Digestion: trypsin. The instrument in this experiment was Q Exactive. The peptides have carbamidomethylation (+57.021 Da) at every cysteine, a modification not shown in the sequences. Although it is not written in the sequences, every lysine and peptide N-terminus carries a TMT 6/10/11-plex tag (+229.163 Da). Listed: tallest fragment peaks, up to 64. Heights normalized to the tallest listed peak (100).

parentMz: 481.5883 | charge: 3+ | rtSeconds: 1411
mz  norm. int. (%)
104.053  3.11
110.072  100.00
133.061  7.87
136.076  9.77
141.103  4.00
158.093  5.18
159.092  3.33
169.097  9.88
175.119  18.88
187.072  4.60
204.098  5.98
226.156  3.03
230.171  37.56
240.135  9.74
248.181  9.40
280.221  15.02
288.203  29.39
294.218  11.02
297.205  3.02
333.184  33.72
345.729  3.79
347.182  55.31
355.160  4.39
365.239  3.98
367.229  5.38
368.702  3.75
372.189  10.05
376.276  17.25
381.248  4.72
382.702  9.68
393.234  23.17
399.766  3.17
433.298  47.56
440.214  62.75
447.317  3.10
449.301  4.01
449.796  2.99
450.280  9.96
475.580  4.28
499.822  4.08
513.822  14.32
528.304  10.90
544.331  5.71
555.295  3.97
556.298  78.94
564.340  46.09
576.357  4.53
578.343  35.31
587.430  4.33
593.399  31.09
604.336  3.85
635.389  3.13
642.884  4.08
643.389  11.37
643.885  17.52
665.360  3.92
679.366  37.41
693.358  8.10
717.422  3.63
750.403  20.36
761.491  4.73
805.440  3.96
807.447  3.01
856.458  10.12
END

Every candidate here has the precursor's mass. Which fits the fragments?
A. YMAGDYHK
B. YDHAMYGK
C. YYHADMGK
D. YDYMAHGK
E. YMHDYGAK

C (YYHADMGK). Per candidate, the matched b and y ions number 2 for A, 3 for B, 11 for C, 3 for D and 3 for E.

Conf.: 0.99
Fragment matches:
110.072 Imm-H
556.298 b2
440.214 b5^2+
347.182 b3^2+
433.298 y2
564.340 y3
230.171 intact tag
679.366 y4
393.234 b1
750.403 y5
376.276 y1
528.304 a2
136.076 Imm-Y
382.702 b4^2+
693.358 b3
187.072 AD internal
365.239 a1
665.360 a3
104.053 Imm-M